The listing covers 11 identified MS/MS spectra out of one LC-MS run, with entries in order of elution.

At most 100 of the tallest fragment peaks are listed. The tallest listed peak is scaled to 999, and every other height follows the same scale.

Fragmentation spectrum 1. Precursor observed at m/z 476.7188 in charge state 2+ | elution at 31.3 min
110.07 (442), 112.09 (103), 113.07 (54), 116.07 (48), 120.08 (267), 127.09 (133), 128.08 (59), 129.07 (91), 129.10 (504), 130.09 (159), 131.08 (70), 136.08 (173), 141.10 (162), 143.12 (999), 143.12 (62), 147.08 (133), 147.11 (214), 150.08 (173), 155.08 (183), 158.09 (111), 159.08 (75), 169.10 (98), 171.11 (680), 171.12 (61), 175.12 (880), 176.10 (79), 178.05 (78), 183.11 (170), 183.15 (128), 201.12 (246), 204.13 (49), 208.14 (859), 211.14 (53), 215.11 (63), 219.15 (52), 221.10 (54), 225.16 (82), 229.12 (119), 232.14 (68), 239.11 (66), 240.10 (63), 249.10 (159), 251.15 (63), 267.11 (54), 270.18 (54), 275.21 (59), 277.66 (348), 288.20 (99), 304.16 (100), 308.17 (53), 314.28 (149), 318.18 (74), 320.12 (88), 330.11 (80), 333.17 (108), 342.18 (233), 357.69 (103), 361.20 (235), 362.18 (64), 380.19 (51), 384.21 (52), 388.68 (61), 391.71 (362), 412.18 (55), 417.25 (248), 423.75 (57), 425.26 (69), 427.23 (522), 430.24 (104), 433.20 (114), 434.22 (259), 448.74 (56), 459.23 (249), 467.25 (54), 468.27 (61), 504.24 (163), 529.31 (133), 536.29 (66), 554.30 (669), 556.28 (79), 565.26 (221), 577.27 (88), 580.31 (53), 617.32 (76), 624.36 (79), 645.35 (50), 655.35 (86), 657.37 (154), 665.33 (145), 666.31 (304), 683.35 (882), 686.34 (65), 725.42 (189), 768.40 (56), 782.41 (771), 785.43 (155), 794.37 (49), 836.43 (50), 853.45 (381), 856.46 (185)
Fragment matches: y1 +R 175.12; y4 +GAM 434.22; y5 +M 565.26; y6 +T 666.31; y7 +Q 794.37; b2 +TG 159.08; y1-NH3 158.09; y7-H2O++ 388.68; a2 131.08; R-NH3 immonium 112.09
Suggested sequence: TGQTMGAMR - 0.90
Elemental formula: C36H65N13O13S2
Explained intensity: 12%

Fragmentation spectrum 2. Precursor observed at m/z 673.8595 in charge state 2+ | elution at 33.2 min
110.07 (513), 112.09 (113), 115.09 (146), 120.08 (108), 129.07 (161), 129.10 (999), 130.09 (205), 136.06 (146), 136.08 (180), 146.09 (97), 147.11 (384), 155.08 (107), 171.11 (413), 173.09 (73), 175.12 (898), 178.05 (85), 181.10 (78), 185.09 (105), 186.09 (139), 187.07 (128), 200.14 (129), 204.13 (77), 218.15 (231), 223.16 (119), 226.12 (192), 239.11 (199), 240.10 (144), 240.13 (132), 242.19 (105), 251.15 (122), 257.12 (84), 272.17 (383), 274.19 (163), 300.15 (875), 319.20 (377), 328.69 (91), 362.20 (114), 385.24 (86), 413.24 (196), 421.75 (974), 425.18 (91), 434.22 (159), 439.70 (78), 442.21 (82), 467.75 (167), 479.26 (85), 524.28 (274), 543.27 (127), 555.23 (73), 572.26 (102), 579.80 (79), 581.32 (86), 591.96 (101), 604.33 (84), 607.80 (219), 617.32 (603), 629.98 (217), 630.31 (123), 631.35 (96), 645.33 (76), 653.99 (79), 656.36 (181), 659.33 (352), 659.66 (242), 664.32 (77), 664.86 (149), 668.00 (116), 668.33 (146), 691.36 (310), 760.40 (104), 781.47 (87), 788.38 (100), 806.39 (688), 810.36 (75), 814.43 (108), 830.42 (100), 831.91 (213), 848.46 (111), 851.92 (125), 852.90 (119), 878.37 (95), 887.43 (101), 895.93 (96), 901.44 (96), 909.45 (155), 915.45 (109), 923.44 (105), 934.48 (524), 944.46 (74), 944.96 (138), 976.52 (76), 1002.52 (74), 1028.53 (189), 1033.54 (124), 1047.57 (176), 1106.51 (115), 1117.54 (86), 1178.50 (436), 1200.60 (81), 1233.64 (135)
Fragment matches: y1 +K 147.11; y2 +A 218.15; y3 +T 319.20; y4 +D 434.22; y6 +AV 604.33; y7 +S 691.36; y8 +D 806.39; y9 +K 934.48; y9++ 467.75; y10 +L 1047.57; y10++ 524.28; y12 +GE 1233.64; y12++ 617.32; b2 +IG 171.11; b3 +E 300.15; b4 +L 413.24; b6 +KD 656.36; b8 +SA 814.43; b10 +VD 1028.53; b12 +TA 1200.60; y1-H2O 129.10; y1-NH3 130.09; y2-H2O 200.14; y8-H2O 788.38; y11-H2O++ 579.80; a4 385.24; p-H2O++ 664.86
Suggested sequence: IGELKDSAVDTAK - 0.99
Elemental formula: C57H99N15O22
Explained intensity: 41%
Likely also present: MPDELEEAKQR/2 at m/z 673.32, with y1 175.12; y5 631.35; y6 760.40; y8 1002.52; y9 1117.54

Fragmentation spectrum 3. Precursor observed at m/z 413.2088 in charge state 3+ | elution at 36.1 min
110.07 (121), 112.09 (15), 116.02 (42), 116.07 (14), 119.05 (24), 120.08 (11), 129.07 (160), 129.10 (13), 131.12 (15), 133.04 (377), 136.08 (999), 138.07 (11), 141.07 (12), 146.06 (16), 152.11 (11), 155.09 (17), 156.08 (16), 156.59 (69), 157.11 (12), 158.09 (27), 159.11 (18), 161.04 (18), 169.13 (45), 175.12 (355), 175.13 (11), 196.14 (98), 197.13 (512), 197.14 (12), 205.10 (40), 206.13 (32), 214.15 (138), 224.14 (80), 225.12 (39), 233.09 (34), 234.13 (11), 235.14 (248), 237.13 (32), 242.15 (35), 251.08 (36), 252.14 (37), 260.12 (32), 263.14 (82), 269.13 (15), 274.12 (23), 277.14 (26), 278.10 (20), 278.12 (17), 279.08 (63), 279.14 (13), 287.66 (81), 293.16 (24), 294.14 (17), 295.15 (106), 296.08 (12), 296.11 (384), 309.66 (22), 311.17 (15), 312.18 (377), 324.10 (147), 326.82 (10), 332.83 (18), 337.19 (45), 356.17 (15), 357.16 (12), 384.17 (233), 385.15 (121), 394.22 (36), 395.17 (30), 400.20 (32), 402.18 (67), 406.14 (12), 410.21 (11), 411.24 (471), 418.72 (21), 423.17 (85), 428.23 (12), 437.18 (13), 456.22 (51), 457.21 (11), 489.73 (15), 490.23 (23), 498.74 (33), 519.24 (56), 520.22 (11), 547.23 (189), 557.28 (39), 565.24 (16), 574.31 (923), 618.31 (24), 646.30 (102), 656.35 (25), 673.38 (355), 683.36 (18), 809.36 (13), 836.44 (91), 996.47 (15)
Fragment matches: y1 +R 175.12; y2 +H 312.18; y2++ 156.59; y3 +V 411.24; y3++ 206.13; y4 +Y 574.31; y4++ 287.66; y5 +V 673.38; y5++ 337.19; y6 +Y 836.44; y6++ 418.72; y7 +C[Carbamidomethyl] 996.47; y7++ 498.74; y7+++ 332.83; b2 +QI 242.15; b3 +C[Carbamidomethyl] 402.18; b4 +Y 565.24; y1-H2O 157.11; y1-NH3 158.09; y2-NH3 295.15; y3-NH3 394.22; y4-NH3 557.28; y4-NH3++ 279.14; y5-NH3 656.35; y6-NH3++ 410.21; y7-NH3++ 490.23; b2-H2O 224.14; b2-NH3 225.12; b3-H2O 384.17; b3-NH3 385.15; b4-H2O 547.23; b5-H2O 646.30; b6-H2O 809.36; a2 214.15; int(YV-CO) 235.14; int(VH) 237.13; int(YV) 263.14; int(IC[Carbamidomethyl]) 274.12; int(C[Carbamidomethyl]Y-CO) 296.11; int(C[Carbamidomethyl]Y) 324.10; int(YVH) 400.20; int(C[Carbamidomethyl]YV) 423.17; int(IC[Carbamidomethyl]Y) 437.18; H immonium 110.07; R-NH3 immonium 112.09; C(cam) immonium 133.04; Y immonium 136.08
Suggested sequence: QIC[Carbamidomethyl]YVYVHR - 0.99
Elemental formula: C56H84N16O14S
Explained intensity: 79%

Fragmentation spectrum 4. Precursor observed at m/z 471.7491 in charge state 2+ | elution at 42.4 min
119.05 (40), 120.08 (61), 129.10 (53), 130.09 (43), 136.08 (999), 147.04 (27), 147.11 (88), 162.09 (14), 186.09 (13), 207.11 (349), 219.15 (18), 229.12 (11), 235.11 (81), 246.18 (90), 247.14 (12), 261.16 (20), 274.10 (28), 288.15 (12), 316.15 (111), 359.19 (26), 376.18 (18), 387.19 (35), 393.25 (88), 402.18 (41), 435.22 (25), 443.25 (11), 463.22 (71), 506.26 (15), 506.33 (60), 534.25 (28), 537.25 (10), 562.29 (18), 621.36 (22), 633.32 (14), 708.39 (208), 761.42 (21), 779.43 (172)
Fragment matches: y1 +K 147.11; y2 +V 246.18; y3 +F 393.25; y4 +I 506.33; y5 +D 621.36; y6 +S 708.39; y7 +A 779.43; b2 +YA 235.11; y1-H2O 129.10; y1-NH3 130.09; y7-H2O 761.42; a2 207.11; int(FV-CO) 219.15; int(DI) 229.12; int(FV) 247.14; int(IF) 261.16; int(ASD) 274.10; int(SDI) 316.15; int(DIF) 376.18; int(ASDI) 387.19; int(SDIF) 463.22; F immonium 120.08; Y immonium 136.08
Suggested sequence: YASDIFVK - 0.99
Elemental formula: C45H67N9O13
Explained intensity: 90%

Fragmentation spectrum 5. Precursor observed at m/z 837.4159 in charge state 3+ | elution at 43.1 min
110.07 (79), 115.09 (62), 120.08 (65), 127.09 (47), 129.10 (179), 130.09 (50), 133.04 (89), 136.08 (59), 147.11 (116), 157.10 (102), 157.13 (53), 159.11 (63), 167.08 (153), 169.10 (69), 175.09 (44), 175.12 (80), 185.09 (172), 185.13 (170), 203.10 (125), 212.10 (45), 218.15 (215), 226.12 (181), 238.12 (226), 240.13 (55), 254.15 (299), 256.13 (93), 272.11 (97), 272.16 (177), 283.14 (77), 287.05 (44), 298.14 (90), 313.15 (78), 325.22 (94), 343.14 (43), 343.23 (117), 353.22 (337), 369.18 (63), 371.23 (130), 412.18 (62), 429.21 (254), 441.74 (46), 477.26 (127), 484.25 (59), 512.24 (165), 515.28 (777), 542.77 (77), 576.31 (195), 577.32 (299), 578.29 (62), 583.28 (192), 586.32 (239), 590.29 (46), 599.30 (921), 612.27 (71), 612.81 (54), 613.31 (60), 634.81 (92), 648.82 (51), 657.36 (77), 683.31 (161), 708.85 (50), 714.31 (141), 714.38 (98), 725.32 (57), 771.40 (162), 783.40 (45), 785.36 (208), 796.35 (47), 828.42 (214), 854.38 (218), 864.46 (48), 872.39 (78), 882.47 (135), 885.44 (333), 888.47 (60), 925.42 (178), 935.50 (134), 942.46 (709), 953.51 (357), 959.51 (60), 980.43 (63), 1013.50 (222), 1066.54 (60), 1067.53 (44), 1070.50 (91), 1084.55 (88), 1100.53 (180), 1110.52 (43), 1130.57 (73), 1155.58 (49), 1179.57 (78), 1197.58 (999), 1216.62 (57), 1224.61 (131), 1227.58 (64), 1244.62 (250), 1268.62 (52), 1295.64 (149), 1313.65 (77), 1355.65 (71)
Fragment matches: y1 +K 147.11; y2 +A 218.15; y5 +PAE 515.28; y6 +A 586.32; y7 +A 657.36; y8 +G 714.38; y9 +G 771.40; y10 +G 828.42; y11 +G 885.44; y12 +G 942.46; y13 +A 1013.50; y14 +S 1100.53; y15 +P 1197.58; y15++ 599.30; y16 +A 1268.62; y16++ 634.81; y17 +S 1355.65; y27++ 1070.50; b2 +LA 185.13; b3 +S 272.16; b4 +V 371.23; b10 783.40; b11 +V 882.47; b12 +A 953.51; b13 +M 1084.55; b14 +A 1155.58; b16 +SA 1313.65; y1-H2O 129.10; y1-NH3 130.09; y15-H2O 1179.57; y15-H2O++ 590.29; b3-H2O 254.15; b4-H2O 353.22; b11-H2O 864.46; b12-H2O 935.50; b13-H2O 1066.54; b15-H2O 1224.61; b16-H2O 1295.64; a2 157.13; a4 343.23; int(GV) 157.10; int(PS-H2O) 167.08; int(AP) 169.10; int(PS) 185.09; int(SAP-H2O) 238.12; int(AAP) 240.13; int(SAP) 256.13; int(PAE) 298.14; int(PSAG) 313.15; int(APAE) 369.18
Suggested sequence: LASVPSGGGGVAMASAPSAGGGGGAAPAEAK - 0.99
Elemental formula: C104H172N32O38S
Explained intensity: 66%

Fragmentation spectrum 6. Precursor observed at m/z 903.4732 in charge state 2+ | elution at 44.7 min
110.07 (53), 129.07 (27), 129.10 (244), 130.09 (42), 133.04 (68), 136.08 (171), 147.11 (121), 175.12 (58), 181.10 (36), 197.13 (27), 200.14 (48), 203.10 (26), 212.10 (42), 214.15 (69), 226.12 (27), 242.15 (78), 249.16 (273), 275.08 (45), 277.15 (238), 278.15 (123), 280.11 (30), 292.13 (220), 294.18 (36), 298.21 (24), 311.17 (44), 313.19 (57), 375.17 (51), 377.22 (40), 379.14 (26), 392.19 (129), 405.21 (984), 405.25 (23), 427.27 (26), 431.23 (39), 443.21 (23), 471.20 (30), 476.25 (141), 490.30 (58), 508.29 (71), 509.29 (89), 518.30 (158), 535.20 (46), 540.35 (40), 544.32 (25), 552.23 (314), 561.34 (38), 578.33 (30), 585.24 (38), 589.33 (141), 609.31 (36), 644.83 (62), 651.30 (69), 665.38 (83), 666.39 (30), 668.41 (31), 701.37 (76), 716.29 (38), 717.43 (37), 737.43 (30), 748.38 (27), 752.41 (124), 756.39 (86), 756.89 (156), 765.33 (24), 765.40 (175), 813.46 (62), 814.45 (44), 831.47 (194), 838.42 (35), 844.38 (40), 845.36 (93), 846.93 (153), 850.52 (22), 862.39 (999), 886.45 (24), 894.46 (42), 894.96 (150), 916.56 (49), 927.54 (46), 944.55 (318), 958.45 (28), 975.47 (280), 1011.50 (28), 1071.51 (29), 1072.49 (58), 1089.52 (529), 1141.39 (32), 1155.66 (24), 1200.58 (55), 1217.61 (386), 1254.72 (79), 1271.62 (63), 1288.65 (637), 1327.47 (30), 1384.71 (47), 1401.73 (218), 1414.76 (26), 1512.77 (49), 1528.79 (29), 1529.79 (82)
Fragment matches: y1 +K 147.11; y2 +M 278.15; y3 +N 392.19; y4 +C[Carbamidomethyl] 552.23; y5 +V 651.30; y6 +N 765.33; y7 +P 862.39; y8 +L 975.47; y9 +N 1089.52; y10 +K 1217.61; y10++ 609.31; y11 +A 1288.65; y11++ 644.83; y12 +I 1401.73; y12++ 701.37; y13 +Q 1529.79; y13++ 765.40; y14++ +Y 846.93; b2 +IY 277.15; b3 +Q 405.21; b4 +I 518.30; b5 +A 589.33; b6 +K 717.43; b7 +N 831.47; b8 +L 944.55; b10++ +PN 578.33; b11 +V 1254.72; b12 +C[Carbamidomethyl] 1414.76; b13 +N 1528.79; y1-H2O 129.10; y1-NH3 130.09; y3-NH3 375.17; y4-NH3 535.20; y7-NH3 845.36; y8-NH3 958.45; y9-NH3 1072.49; y10-NH3 1200.58; y11-NH3 1271.62; y12-NH3 1384.71; y13-NH3 1512.77; y13-NH3++ 756.89; y14-NH3++ 838.42; b7-H2O 813.46; b7-NH3 814.45; b13-NH3++ 756.39; a2 249.16; a3 377.22; a4 490.30; a5 561.34; a8 916.56; p-H2O++ 894.46; p-NH3++ 894.96; int(AK) 200.14; int(PN) 212.10; int(QI-CO) 214.15; int(QI) 242.15; int(C[Carbamidomethyl]N) 275.08; int(YQ) 292.13; int(PNV) 311.17; int(QIA) 313.19; int(IAKN) 427.27; int(PNVC[Carbamidomethyl]) 471.20; int(YQIA) 476.25; int(PNVC[Carbamidomethyl]N) 585.24; int(PNVC[Carbamidomethyl]NM) 716.29; C(cam) immonium 133.04; Y immonium 136.08
Suggested sequence: IYQIAKNLPNVC[Carbamidomethyl]NMK - 0.99
Elemental formula: C79H132N22O22S2
Explained intensity: 88%

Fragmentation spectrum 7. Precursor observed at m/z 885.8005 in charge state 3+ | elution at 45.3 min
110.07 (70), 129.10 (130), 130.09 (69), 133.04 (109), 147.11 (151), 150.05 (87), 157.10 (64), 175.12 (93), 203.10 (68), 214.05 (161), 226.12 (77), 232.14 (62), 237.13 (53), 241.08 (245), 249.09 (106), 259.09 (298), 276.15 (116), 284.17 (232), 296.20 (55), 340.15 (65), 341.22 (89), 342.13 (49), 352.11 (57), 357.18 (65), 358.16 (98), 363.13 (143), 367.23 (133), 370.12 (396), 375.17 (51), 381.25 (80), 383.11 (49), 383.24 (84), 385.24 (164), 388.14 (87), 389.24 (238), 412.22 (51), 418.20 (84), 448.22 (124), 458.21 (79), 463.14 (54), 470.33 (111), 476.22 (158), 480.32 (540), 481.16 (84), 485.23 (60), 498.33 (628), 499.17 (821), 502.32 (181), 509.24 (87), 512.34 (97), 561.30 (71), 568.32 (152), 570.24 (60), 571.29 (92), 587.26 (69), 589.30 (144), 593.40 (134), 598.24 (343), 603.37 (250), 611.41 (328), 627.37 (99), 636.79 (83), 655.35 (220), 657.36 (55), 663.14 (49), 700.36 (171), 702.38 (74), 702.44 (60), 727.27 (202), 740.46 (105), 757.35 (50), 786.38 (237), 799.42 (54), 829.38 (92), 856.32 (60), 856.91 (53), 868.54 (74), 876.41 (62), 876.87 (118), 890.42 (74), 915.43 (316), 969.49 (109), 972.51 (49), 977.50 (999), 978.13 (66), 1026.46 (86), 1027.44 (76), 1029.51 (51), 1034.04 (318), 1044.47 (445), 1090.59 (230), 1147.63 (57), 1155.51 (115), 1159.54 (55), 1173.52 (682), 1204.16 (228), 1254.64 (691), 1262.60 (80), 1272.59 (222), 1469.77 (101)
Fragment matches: y1 +R 175.12; y2 +G 232.14; y4 +GE 418.20; y10 972.51; y13 +PQG 1254.64; y15 +SK 1469.77; y16++ +Q 799.42; y20++ 977.50; y21++ +L 1034.04; y22++ +L 1090.59; y25++ +GGI 1204.16; b2 +TM[Oxidation] 249.09; b4 +GG 363.13; b5 +I 476.22; b6 +L 589.30; b7 +L 702.38; b5-CH4SO 412.22; b5-H2O 458.21; b6-H2O 571.29; a5 448.22; a6 561.30; int(GGIL) 341.22; int(PSTA) 357.18; int(M[Oxidation]GGI) 375.17; int(PSTAQ) 485.23
Suggested sequence: TM[Oxidation]GGILLPSTAQSKPQGGEVVAVGEGR - 0.99
Elemental formula: C112H191N33O39S
Explained intensity: 27%

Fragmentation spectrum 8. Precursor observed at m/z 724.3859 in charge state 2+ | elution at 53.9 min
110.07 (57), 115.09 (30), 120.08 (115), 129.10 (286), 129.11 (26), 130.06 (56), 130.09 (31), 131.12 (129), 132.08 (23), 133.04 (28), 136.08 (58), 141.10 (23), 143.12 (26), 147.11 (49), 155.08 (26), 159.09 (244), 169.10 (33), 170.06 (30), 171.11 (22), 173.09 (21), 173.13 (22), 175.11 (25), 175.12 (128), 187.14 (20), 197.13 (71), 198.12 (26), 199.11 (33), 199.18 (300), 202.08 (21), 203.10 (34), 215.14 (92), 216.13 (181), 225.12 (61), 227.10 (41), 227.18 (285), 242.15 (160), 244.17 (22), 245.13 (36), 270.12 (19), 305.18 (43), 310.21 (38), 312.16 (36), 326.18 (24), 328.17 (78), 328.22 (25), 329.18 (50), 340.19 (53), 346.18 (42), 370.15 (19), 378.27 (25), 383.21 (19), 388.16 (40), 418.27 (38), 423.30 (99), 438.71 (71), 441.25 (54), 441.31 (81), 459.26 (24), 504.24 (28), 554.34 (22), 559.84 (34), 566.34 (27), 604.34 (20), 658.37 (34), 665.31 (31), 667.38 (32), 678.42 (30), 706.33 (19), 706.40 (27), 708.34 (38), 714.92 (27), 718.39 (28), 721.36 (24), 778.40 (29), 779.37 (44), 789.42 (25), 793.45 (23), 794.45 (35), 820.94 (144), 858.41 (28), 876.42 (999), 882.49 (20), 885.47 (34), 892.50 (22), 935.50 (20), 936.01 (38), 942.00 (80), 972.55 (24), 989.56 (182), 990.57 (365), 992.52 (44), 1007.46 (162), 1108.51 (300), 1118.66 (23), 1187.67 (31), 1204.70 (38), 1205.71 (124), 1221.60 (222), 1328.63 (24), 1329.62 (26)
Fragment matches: y1 +R 175.12; y6 708.34; y7 +A 779.37; y8 +P 876.42; y8++ 438.71; y9 +M 1007.46; y9++ 504.24; y10 +T 1108.51; y11 +I 1221.60; b2 +LI 227.18; b4 +IT 441.31; y8-H2O 858.41; b4-H2O 423.30; b5-H2O 554.34; a2 199.18; int(IIT-H2O) 310.21; int(ITM-H2O) 328.17; int(IIT) 328.22; int(ITM) 346.18; int(IITM) 459.26
Suggested sequence: LIITMPASMSVER - 0.99
Elemental formula: C62H110N16O19S2
Explained intensity: 41%

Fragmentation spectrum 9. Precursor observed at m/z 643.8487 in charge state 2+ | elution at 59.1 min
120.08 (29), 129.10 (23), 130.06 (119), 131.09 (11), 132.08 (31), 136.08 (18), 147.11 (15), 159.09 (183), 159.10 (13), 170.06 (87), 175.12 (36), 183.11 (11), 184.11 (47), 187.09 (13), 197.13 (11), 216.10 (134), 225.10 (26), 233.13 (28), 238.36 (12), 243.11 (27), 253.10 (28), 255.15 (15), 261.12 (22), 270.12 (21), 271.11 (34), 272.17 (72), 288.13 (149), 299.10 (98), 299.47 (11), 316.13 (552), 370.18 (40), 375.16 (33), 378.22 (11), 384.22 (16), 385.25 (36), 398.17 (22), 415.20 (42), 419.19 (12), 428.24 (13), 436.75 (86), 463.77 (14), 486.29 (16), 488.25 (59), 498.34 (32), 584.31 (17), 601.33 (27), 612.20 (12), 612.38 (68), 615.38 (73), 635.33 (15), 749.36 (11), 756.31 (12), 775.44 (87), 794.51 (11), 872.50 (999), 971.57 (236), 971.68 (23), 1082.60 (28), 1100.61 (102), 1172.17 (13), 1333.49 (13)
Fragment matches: y1 +R 175.12; y2 +P 272.17; y3 +L 385.25; y4 +L 498.34; y5 +N 612.38; y6 +Y 775.44; y7 +P 872.50; y7++ 436.75; y8 +V 971.57; y8++ 486.29; y9 +E 1100.61; b2 +WE 316.13; b3 +V 415.20; y2-NH3 255.15; y7-NH3++ 428.24; y9-H2O 1082.60; a2 288.13; p-NH3++ 635.33; int(VP) 197.13; int(PY-CO) 233.13; int(PY) 261.12; int(PYN) 375.16; int(PYNL) 488.25; int(PYNLL) 601.33; Y immonium 136.08; W immonium 159.09
Suggested sequence: WEVPYNLLPR - 0.99
Elemental formula: C62H91N15O15
Explained intensity: 73%

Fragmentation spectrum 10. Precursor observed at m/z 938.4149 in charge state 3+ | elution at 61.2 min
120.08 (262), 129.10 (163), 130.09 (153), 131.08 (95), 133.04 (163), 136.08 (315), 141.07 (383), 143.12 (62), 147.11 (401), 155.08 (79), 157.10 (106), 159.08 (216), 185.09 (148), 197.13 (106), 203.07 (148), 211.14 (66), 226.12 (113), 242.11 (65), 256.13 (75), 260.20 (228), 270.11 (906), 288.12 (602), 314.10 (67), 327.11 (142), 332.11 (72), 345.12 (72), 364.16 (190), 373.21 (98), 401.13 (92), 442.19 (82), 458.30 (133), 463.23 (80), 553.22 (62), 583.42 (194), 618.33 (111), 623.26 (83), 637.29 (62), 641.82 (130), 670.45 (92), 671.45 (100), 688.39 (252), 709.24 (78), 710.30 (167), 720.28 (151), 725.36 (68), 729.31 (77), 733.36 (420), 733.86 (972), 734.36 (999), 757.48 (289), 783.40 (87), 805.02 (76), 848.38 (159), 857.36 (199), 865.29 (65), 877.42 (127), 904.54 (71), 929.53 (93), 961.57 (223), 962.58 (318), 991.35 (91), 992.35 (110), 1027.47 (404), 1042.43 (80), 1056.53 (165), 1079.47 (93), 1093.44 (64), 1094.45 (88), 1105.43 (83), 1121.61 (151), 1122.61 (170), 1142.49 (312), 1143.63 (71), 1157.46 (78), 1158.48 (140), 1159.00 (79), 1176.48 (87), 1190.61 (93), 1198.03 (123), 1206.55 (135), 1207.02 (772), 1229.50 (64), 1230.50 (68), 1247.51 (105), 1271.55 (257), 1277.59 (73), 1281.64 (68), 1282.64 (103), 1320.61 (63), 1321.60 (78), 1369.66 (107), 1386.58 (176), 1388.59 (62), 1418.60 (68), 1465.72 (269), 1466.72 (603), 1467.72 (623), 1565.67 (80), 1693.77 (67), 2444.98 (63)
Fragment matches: y1 +K 147.11; y3 +GC[Carbamidomethyl] 364.16; y4 +V 463.23; y5 +C[Carbamidomethyl] 623.26; y6 +S 710.30; y7 +F 857.36; y9 +GI 1027.47; y10 +D 1142.49; y11 +E 1271.55; y12 +F 1418.60; y13 +F 1565.67; y14 +K 1693.77; y18++ 1079.47; y21++ +PGT 1207.02; b2 +GT 159.08; b3 +E 288.12; y1-H2O 129.10; y1-NH3 130.09; y17-NH3++ 1042.43; y21-H2O++ 1198.03; b2-H2O 141.07; b3-H2O 270.11; a2 131.08; int(PGT) 256.13; int(PGTGE) 442.19; F immonium 120.08; C(cam) immonium 133.04; Y immonium 136.08
Suggested sequence: GTEIPGTGEYDKFFEDGIFSC[Carbamidomethyl]VGC[Carbamidomethyl]K - 0.99
Elemental formula: C124H181N29O42S2
Explained intensity: 38%
Likely also present: SDESVENDDLAAVPSC[Carbamidomethyl]C[Carbamidomethyl]GFSSPLLIK/3 at m/z 937.43, with b2 203.07; y2 260.20; b3 332.11; y5 583.42; y6 670.45; y7 757.48; y8 904.54; y9 961.57; b9 991.35; y11 1281.64; y13 1465.72

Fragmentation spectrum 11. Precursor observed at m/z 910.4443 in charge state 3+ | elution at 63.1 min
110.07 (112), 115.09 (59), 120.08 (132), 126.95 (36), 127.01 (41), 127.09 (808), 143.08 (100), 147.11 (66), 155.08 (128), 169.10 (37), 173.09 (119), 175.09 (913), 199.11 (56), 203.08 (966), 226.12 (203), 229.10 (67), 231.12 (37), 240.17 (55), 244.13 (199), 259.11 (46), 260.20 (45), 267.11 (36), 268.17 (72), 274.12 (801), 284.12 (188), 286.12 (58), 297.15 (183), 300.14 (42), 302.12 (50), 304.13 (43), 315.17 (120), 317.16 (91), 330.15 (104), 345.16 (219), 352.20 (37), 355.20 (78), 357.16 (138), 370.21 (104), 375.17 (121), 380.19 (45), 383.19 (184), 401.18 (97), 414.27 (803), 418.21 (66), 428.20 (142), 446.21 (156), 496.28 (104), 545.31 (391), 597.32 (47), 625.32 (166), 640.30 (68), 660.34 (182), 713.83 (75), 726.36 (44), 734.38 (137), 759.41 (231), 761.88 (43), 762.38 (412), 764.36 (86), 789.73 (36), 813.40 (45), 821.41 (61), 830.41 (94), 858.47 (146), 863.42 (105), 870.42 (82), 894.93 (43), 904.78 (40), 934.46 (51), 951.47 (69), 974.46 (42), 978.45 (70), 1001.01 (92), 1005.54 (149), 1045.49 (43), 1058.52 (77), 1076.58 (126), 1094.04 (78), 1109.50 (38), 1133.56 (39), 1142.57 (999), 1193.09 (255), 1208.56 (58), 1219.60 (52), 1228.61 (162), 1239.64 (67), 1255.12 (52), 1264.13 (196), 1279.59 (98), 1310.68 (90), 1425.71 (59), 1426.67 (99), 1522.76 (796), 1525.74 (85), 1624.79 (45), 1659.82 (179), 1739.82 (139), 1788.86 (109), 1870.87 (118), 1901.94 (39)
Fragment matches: y1 +K 147.11; y2 +I 260.20; y4 +PG 414.27; y5 +M 545.31; y6 +D 660.34; y7 +V 759.41; y8 +V 858.47; y9 +F 1005.54; y10 +A 1076.58; y11 +Y 1239.64; y12 +A 1310.68; y13 +D 1425.71; y14 +P 1522.76; y14++ 761.88; y15 +H 1659.82; y15++ 830.41; y16 +E 1788.86; y16++ 894.93; y17 +I 1901.94; y17++ 951.47; y18++ +V 1001.01; y19++ +D 1058.52; y20++ +A 1094.04; y21++ +P 1142.57; y22++ +T 1193.09; y23++ +A 1228.61; y24++ +A 1264.13; b2 +AM 203.08; b3 +A 274.12; b4 +A 345.16; b5 +T 446.21; y15-H2O++ 821.41; y21-H2O++ 1133.56; y23-H2O++ 1219.60; y24-H2O++ 1255.12; b5-H2O 428.20; a2 175.09; a4 317.16; a5 418.21; p-NH3+++ 904.78; int(AA-CO) 115.09; int(PG-CO) 127.09; int(AA) 143.08; int(PG) 155.08; int(PA) 169.10; int(AT) 173.09; int(TP) 199.11; int(AAT-H2O) 226.12; int(MP) 229.10; int(AAT) 244.13; int(EH) 267.11; int(PGI) 268.17; int(PAD) 284.12; int(MPG) 286.12; int(MAAT) 375.17; int(IEH) 380.19; int(PADV) 383.19; int(PADVI) 496.28; int(PADVIE) 625.32; H immonium 110.07; F immonium 120.08
Suggested sequence: AMAATPADVIEHPDAYAFVVDMPGIK - 0.99
Elemental formula: C123H189N29O37S2
Explained intensity: 79%

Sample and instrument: Sample details: organism: Brassica napus; material: rapeseed protein isolate; extract: alkaline extraction, acid precipitation, soluble at pH 7.2, ultrafiltration 3 kDa. The enzyme used for digestion was trypsin. Precursors were fragmented using HCD; instrument: Orbitrap Exploris 480.